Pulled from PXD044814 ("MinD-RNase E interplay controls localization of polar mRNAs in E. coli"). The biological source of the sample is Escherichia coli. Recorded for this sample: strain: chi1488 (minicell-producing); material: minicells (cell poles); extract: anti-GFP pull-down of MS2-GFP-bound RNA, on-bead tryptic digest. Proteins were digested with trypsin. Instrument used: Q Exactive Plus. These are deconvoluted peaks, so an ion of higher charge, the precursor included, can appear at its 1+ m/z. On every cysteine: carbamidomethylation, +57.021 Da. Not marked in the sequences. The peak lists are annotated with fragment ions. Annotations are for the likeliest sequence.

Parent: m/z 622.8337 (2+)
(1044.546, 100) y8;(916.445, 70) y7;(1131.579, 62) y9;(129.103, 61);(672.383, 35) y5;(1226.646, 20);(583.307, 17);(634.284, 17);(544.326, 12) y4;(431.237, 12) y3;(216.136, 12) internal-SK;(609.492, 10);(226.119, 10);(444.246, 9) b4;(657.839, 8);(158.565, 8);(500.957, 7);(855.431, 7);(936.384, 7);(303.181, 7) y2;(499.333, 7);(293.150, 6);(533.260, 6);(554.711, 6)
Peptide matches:
1. LSKDEQLQQR, probability 0.99
PTMs: none; Calculated mass: 1243.6521 Da; Error: +0.6 ppm; Protein: Flagellar M-ring protein (fliF, P25798); Species: Escherichia coli; Stretches of unproven order: Q9-R10